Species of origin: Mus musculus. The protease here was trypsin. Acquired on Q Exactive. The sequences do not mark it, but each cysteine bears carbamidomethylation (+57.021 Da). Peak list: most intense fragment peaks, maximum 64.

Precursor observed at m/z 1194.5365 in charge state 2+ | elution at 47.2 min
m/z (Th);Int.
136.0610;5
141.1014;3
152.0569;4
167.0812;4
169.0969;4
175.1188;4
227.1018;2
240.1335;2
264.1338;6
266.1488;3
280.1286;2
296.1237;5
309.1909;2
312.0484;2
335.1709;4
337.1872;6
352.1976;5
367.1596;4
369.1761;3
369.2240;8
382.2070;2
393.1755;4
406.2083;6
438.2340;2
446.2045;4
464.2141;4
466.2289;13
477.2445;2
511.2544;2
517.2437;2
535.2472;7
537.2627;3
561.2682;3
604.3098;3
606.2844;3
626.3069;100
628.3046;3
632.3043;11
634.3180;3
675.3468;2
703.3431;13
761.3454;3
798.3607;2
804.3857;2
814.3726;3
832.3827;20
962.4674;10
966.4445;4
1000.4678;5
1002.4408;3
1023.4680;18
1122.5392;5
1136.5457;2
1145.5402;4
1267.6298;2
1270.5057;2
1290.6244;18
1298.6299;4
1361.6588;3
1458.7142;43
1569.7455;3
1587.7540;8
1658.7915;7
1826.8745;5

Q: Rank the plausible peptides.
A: APES(ph)PPAAEPAPAVGPAGDPCPPR
Confidence: 0.99
Alternative assignments: none

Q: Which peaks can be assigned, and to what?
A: y1 (175.1188); y3 (369.2240); y5 (626.3069); y7 (798.3607); y9 (966.4445); y10 (1023.4680); y11 (1122.5392); y13 (1290.6244); y14 (1361.6588); y15 (1458.7142); y16 (1587.7540); y17 (1658.7915); y19 (1826.8745); y20(2+) (962.4674); b2 (169.0969); y3-NH3 (352.1976); y16-H2O (1569.7455); b3-H2O (280.1286); b4-H3PO4 (367.1596); b5-H3PO4 (464.2141); b6-H3PO4 (561.2682); b7-H3PO4 (632.3043); b8-H3PO4 (703.3431); b9-H3PO4 (832.3827); b11-H3PO4 (1000.4678); b14-H3PO4 (1267.6298); a2 (141.1014); parent-H3PO4(2+) (1145.5402); internal-PE (227.1018); internal-PAA (240.1335); internal-PPA (266.1488); internal-PPAA (337.1872); internal-PAAE (369.1761); internal-PPAAE (466.2289); internal-PAAEPA (537.2627)

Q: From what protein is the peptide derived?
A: Polymerase (RNA) II (DNA directed) polypeptide M (Polr2m, A0A3B2WBC6), residues 7 to 30.

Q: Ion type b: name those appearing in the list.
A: b2.